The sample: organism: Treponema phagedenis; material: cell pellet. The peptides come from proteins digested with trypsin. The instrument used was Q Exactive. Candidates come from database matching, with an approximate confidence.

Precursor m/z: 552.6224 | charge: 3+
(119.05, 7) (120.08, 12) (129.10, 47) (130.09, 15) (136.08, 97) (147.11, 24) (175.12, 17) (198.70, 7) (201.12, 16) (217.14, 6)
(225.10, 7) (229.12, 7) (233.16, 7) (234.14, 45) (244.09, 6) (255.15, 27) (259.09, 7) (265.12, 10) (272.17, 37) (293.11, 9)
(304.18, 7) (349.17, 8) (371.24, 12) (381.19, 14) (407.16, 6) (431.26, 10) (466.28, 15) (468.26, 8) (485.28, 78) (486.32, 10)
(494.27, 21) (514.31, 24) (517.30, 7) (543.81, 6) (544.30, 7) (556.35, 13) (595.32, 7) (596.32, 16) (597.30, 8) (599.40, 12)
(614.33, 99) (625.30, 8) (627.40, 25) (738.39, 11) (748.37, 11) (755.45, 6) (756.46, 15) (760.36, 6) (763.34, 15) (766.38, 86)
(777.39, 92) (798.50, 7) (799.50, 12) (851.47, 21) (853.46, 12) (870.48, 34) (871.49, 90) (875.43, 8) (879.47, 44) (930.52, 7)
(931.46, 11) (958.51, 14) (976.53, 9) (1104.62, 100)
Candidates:
1. GVSHITGGGLYENVPR - 0.99
Calculated mass: 1654.8427 Da | Precursor mass error: +1.6 ppm | Intensity explained: 56% | Bond coverage: 10 of 15 | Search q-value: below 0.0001 | Source protein: Phosphoribosylformylglycinamidine cyclo-ligase (purM, A0A0B7GSA3) | Position in protein: 243-258 | Precursor neutral mass: 1654.845 Da | Order taken from the database: G1-H4
Peaks accounted for: 175.12 -> y(1), 272.17 -> y(2), 371.24 -> y(3), 485.28 -> y(4), 614.33 -> y(5), 777.39 -> y(6), 381.19 -> b(4), 494.27 -> b(5), 595.32 -> b(6), 766.38 -> b(9), 879.47 -> b(10), 255.15 -> y(2)-NH3, 468.26 -> y(4)-NH3, 596.32 -> y(5)-H2O, 597.30 -> y(5)-NH3, 760.36 -> y(6)-NH3, 748.37 -> b(9)-H2O, 129.10 -> a(2), 466.28 -> a(5), 738.39 -> a(9), 851.47 -> a(10), 225.10 -> internal SH, 244.09 -> internal EN, 265.12 -> internal YE-CO, 293.11 -> internal YE, 407.16 -> internal YEN, 136.08 -> imm(Y)